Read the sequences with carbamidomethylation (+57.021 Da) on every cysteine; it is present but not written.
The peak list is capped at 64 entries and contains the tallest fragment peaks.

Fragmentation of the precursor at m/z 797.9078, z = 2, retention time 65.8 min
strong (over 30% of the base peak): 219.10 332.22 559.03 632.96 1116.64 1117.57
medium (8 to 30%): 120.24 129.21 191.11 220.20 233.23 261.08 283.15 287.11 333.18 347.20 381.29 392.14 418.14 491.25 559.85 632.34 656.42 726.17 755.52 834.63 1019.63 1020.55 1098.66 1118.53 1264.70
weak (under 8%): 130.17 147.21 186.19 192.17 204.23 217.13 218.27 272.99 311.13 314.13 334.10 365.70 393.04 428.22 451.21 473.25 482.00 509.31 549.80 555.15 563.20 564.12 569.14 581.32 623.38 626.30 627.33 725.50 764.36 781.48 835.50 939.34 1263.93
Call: AFIFPGQGSQAVGMGK
Probability correct: 0.99
Modified residues: none | Elemental formula: C72H111N19O20S | Error: +2.3 ppm | Matched intensity: 49% | Cleavages seen: 8 of 15 | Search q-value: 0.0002 | From protein: Malonyl CoA-acyl carrier protein transacylase (fabD, A0AAX3WK24)
Peak assignments: 120.24 imm F, 147.21 y1, 186.19 y2-H2O, 191.11 a2, 204.23 y2, 219.10 b2, 314.13 b3-H2O, 332.22 b3, 392.14 y4, 393.04 y4 M+1, 451.21 a4, 473.25 y5-H2O, 491.25 y5, 549.80 y12-H2O++, 559.03 y12++, 632.34 y13++, 1019.63 y11, 1116.64 y12

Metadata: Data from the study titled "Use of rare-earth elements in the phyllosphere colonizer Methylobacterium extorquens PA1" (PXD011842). Species of origin: Methylorubrum extorquens PA1. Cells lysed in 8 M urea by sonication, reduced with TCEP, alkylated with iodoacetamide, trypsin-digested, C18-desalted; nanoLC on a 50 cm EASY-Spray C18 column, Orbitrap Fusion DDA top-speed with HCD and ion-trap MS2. Experimental condition: strain: PA1; material: bacterial cells. Cleaved with trypsin. Note that the data were acquired on Orbitrap Fusion with HCD fragmentation. MS2 resolution: low (0.5 m/z tolerance).